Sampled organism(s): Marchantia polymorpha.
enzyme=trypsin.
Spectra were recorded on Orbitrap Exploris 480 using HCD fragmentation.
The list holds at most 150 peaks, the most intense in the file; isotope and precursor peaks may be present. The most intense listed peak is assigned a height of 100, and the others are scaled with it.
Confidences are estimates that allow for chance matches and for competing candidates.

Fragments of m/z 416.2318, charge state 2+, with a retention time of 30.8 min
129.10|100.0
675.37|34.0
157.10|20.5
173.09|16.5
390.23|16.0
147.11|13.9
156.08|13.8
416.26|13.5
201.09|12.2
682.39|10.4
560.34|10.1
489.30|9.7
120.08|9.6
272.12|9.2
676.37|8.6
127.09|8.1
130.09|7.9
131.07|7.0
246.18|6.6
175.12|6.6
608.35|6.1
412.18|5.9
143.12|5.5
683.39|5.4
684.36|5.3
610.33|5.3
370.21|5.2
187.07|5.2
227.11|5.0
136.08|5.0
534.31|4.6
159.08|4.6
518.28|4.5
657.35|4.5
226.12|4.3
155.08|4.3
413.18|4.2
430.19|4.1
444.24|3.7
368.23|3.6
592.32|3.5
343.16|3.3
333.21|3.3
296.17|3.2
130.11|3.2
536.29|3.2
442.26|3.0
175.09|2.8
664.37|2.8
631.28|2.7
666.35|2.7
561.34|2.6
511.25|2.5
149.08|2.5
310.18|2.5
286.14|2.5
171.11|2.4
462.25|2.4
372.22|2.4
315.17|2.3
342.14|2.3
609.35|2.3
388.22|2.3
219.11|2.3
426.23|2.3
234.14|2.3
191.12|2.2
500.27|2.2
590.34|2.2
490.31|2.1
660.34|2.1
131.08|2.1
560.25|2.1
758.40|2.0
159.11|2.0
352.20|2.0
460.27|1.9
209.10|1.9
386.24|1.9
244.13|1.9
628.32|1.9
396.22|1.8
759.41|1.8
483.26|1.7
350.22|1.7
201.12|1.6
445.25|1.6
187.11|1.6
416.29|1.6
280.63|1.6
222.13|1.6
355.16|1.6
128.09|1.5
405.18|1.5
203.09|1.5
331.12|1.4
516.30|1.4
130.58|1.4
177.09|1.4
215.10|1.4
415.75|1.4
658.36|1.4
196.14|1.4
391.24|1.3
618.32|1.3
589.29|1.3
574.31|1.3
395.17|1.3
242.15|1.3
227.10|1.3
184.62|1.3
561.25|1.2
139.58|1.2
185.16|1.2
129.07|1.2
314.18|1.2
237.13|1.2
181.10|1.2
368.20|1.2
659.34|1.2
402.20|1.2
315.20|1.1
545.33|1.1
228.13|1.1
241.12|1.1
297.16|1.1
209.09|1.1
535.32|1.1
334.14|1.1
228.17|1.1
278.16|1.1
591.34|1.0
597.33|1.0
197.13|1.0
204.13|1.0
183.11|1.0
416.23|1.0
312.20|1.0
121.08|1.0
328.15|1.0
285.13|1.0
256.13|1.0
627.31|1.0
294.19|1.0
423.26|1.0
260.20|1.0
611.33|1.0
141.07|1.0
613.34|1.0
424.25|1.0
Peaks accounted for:
- y1 +K, 147.11
- y2 +V, 246.18
- y3 +S, 333.21
- y4 +G, 390.23
- y5 +V, 489.30
- y6 +A, 560.34
- y7 +D, 675.37
- b2 +GV, 157.10
- b3 +D, 272.12
- b4 +A, 343.16
- y1-NH3, 130.09
- y2-H2O, 228.17
- y3-H2O, 315.20
- y4-H2O, 372.22
- y4-NH3++, 187.11
- y7-H2O, 657.35
- a2, 129.10
- a3, 244.13
- a4, 315.17
- parent++, 416.23
- AV-CO internal, 143.12
- DA-CO internal, 159.08
- AV internal, 171.11
- DA internal, 187.07
- VD internal, 215.10
- AVG internal, 228.13
- VDA internal, 286.14
- a2 isotope, 130.11
- y4 isotope, 391.24
- y5 isotope, 490.31
- y6 isotope, 561.34
- y7-H2O isotope, 658.36
- y7 isotope, 676.37
Proposed sequence: GVDAVGSVK - 99%
Formula: C35H62N10O13 | Precursor mass error: -0.9 ppm | Share of listed intensity explained: 47% | Backbone bonds with an ion: 7 of 8 | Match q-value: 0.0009 | Protein match: Uncharacterized protein (AXG93_4751s1330, A0A176VHF4) | Taxon: Marchantia polymorpha | Precursor neutral mass: 830.449 Da | Residues the ladder does not order: G1-V2